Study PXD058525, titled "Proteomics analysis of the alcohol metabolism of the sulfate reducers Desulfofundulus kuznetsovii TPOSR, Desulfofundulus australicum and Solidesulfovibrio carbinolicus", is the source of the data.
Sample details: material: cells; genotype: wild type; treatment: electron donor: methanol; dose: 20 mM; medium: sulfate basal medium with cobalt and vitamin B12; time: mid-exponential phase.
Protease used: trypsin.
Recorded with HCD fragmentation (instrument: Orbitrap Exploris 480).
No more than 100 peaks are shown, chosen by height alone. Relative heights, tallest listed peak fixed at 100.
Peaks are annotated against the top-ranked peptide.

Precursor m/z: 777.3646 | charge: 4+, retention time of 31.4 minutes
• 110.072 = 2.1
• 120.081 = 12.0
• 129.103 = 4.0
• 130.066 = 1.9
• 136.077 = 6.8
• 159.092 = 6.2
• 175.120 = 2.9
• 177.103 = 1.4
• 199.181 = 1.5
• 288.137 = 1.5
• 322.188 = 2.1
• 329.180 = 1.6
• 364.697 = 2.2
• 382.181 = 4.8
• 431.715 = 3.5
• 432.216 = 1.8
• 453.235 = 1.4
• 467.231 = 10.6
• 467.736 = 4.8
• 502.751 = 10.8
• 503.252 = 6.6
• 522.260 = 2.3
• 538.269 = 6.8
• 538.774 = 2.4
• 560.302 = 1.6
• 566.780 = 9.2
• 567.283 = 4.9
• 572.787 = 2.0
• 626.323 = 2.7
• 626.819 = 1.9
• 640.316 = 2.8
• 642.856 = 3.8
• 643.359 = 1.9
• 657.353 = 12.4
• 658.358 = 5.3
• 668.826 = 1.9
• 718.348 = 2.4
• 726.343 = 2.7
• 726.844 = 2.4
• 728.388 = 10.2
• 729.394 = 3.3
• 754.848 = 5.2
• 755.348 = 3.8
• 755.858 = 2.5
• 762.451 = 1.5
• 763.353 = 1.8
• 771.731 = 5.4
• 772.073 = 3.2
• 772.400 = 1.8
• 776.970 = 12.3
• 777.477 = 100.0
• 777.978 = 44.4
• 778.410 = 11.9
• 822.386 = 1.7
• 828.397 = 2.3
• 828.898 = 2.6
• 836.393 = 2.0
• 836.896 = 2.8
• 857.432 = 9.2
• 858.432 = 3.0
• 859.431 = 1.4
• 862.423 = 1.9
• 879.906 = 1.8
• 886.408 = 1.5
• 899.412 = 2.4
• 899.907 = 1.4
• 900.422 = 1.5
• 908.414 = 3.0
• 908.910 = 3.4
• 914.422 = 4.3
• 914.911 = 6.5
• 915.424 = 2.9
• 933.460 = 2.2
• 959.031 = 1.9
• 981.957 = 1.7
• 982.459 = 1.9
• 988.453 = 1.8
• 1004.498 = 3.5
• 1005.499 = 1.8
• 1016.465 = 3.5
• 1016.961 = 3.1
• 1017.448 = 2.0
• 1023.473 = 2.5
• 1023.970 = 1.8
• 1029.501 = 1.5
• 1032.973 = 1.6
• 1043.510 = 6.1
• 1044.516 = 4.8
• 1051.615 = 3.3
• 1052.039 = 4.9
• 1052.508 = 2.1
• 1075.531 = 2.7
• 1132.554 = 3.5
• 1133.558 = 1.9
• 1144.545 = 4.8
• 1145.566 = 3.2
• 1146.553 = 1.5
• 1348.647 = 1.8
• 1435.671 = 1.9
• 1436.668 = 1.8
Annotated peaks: y5 = 657.35, imm(F) = 120.08, b10++ = 502.75, b9++ = 467.23, y6 = 728.39, b12++ = 566.78, y7 = 857.43, imm(Y) = 136.08, b11++ = 538.27, b10++ 13C = 503.25, imm(W) = 159.09, y8 = 1043.51, y5 13C = 658.36, b16++ = 754.85, b12++ 13C = 567.28, y8 13C = 1044.52, y9 = 1144.55, b7++ = 382.18, b9++ 13C = 467.74, y16++ = 914.42, b16++ 13C = 755.35, y18++ = 1016.47, b10 = 1004.50, b8++ = 431.72, b12 = 1132.55, b19++ 13C = 908.91, y6 13C = 729.39, y18++ 13C = 1016.96, b19++ = 908.41, y7 13C = 858.43, y1 = 175.12, b13++ = 640.32, b17++ 13C = 836.90, b15++ = 726.34, b11 = 1075.53, y14++ 13C = 828.90, b21-H2O++ = 1023.47, b11++ 13C = 538.77, b19-H2O++ = 899.41, y12++ = 718.35, b15++ 13C = 726.84, y14++ = 828.40, y8++ = 522.26, b9 = 933.46, y6++ = 364.70, imm(H) = 110.07, y2 = 322.19, b17++ = 836.39, y9++ = 572.79, b12 13C = 1133.56, b20++ 13C = 982.46, y12 = 1435.67, b14++ = 668.83, b8 = 862.42, b18++ = 879.91, y12 13C = 1436.67, b7 = 763.35, b21-H2O++ 13C = 1023.97, y11 = 1348.65, b8++ 13C = 432.22, b10 13C = 1005.50, b20++ = 981.96, y5++ = 329.18, y4 = 560.30, int. TW = 288.14, y7 13C2 = 859.43, b19-H2O++ 13C = 899.91
ID: AGEHRPDVAAAGFGDGYSGFTWEAPTHFR (secure, 99%)
Chemical formula: C140H192N40O42
Calculated mass: 3105.4118 Da
Share of listed intensity explained: 51%
Cleavages seen: 21 of 28
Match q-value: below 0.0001
Observed mass: 3105.429 Da